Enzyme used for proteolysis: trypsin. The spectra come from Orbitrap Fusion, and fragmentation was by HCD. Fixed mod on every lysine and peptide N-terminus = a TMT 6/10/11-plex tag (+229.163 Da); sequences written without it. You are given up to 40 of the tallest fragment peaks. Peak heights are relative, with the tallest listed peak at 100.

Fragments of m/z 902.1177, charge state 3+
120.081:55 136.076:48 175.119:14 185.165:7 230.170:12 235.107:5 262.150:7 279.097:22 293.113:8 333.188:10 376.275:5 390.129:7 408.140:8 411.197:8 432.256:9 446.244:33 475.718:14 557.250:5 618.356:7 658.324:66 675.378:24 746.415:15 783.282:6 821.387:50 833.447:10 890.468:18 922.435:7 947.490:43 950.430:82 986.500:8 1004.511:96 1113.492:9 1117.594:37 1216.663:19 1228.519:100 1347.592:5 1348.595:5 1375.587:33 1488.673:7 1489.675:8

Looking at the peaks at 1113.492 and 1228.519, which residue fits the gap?
Subtraction gives 115.027, which matches the residue mass of aspartate (D) (115.027).

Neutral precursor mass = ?
2703.331 Da; that is (m/z − 1.00728) times 3.

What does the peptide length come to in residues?
Its length is 24 residues.

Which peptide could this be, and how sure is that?
SEPDYEYDFIVIGGGSAGSVVASR
Estimated confidence: 99%

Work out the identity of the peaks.
b8 (1228.519); y12 (1004.511); b6 (950.430); b4 (658.324); imm(F) (120.081); b5 (821.387); imm(Y) (136.076); y11 (947.490); y13 (1117.594); b9 (1375.587); b2 (446.244); y7 (675.378); internal DY (279.097); y14 (1216.663); y10 (890.468); y8 (746.415); y1 (175.119); intact tag (230.170); y3 (333.188); y9 (833.447); y4 (432.256); b7 (1113.492); internal YE (293.113); y12-18 (986.500); b10 M+1 (1489.675); internal DYE (408.140); internal DYE-18 (390.129); a6 (922.435); y6 (618.356); b10 (1488.673); y2 (262.150); internal PDYEYD (783.282); a9 M+1 (1348.595); a9 (1347.592)

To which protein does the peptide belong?
Glucose dehydrogenase [FAD, quinone] (Gld, P18173), residues 59 to 82; the same sequence is also encoded elsewhere (other genes: 1).